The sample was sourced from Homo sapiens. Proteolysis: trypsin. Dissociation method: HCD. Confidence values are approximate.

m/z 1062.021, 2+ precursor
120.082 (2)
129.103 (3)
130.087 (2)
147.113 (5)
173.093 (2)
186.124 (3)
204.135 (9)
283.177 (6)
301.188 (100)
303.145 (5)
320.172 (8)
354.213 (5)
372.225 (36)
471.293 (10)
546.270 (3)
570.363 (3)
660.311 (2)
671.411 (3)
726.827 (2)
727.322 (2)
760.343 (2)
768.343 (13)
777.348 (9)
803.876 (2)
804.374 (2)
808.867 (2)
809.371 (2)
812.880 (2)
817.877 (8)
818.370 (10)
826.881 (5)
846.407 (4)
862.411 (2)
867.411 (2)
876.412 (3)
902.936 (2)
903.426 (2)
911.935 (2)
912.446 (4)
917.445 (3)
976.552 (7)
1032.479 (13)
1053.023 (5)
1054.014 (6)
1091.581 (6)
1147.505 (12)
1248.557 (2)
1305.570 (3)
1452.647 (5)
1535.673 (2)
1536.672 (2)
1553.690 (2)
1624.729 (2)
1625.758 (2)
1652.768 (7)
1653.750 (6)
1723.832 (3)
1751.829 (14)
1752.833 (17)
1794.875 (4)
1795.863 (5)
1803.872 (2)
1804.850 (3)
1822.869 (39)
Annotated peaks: y1 +K = 147.113; y2 +G = 204.135; y3 +P = 301.188; y4 +A = 372.225; y5 +V = 471.293; y6 +V = 570.363; y7 +T = 671.411; y10 +TGF = 976.552; y11 +D = 1091.581; y18 = 1803.872; b2 +YR = 320.172; b4 +PE = 546.270; b5 +N = 660.311; b7 +SV = 846.407; b8 +A = 917.445; b9 +N[Deamidated] = 1032.479; b10 +D = 1147.505; b11 +T = 1248.557; b12 +G = 1305.570; b13 +F = 1452.647; b13++ = 726.827; b14 +T = 1553.690; b14++ = 777.348; b15 +V = 1652.768; b15++ = 826.881; b16 +V = 1751.829; b16++ = 876.412; b17 +A = 1822.869; b17++ = 911.935; y1-H2O = 129.103; y1-NH3 = 130.087; y2-H2O = 186.124; y3-H2O = 283.177; y4-H2O = 354.213; b2-NH3 = 303.145; b14-H2O = 1535.673; b14-NH3 = 1536.672; b14-H2O++ = 768.343; b15-H2O++ = 817.877; b15-NH3++ = 818.370; b16-H2O++ = 867.411; b17-H2O = 1804.850; b17-H2O++ = 902.936; b17-NH3++ = 903.426; a16 = 1723.832; a17 = 1794.875; prec-H2O++ = 1053.023; immonium F = 120.082; b13++ iso1 = 727.322; b16 iso1 = 1752.833; a17 iso1 = 1795.863
Best hit: YRPENSVAN[Deamidated]DTGFTVVAPGK
Chance of being right: 99%
Also possible: -
Organism: Homo sapiens